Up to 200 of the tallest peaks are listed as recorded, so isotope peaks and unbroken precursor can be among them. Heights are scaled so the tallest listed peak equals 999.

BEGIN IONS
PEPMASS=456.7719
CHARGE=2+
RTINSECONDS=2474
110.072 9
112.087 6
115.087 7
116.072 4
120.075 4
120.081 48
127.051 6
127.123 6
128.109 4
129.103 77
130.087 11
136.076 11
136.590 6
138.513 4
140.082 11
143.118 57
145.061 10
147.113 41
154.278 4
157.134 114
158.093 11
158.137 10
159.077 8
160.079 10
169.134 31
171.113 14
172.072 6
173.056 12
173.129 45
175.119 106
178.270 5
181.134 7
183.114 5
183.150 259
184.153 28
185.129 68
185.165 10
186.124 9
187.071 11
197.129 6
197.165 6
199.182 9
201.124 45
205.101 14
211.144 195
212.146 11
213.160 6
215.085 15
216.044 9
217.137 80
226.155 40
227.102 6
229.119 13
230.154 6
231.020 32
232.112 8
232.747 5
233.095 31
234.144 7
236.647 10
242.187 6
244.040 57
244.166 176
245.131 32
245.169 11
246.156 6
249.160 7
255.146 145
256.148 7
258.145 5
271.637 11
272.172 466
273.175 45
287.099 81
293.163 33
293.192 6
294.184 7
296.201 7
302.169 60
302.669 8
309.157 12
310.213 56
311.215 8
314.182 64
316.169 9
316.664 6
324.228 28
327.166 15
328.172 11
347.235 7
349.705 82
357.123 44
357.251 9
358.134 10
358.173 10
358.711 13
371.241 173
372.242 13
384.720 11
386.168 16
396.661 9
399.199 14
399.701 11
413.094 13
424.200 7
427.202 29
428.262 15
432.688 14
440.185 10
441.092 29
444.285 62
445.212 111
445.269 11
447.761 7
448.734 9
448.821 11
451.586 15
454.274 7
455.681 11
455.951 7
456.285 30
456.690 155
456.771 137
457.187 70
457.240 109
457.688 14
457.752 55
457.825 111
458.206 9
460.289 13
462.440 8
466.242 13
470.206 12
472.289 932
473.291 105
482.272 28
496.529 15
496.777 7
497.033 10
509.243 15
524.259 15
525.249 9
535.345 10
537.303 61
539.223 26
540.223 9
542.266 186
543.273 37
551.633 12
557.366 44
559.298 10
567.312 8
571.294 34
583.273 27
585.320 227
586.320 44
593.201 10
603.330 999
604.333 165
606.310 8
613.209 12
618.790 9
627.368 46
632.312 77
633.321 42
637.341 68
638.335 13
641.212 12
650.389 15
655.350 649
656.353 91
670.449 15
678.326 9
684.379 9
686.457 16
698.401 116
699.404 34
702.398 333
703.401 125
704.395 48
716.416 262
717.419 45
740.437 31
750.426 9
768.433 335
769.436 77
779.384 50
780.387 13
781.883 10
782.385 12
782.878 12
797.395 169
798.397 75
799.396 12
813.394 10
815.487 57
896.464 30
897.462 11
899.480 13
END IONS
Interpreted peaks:
mz,ion
112.087,imm. R-NH3
158.093,y1-NH3+
169.134,internal-VP-CO
173.129,internal-TV-CO
175.119,y1+
183.114,internal-TV-H2O
183.150,a2+
184.153,a2+ isotope
185.165,internal-IV-CO
197.129,internal-VP
201.124,internal-TV
205.101,internal-MT-CO
211.144,b2+
212.146,b2+ isotope
213.160,internal-IV
215.085,internal-MT-H2O
233.095,internal-MT
236.647,y4++
255.146,y2-NH3+
256.148,y2-NH3+ isotope
272.172,y2+
273.175,y2+ isotope
293.163,y5-H2O++
302.169,y5++
302.669,y5++ isotope
310.213,b3+
311.215,b3+ isotope
371.241,y3+
372.242,y3+ isotope
447.761,precursor-H2O++
454.274,y4-H2O+
456.771,precursor++
472.289,y4+
473.291,y4+ isotope
585.320,y5-H2O+
586.320,y5-H2O+ isotope
603.330,y5+
604.333,y5+ isotope
702.398,y6+
703.401,y6+ isotope
815.487,y7+
Best candidate: PIVMTVPR
Certainty: 0.99
Share of listed intensity explained: 47%
Observed mass: 911.529 Da
Residues whose order the peaks leave open: none

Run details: The origin of the sample is Homo sapiens. MS2 fragmentation method: HCD.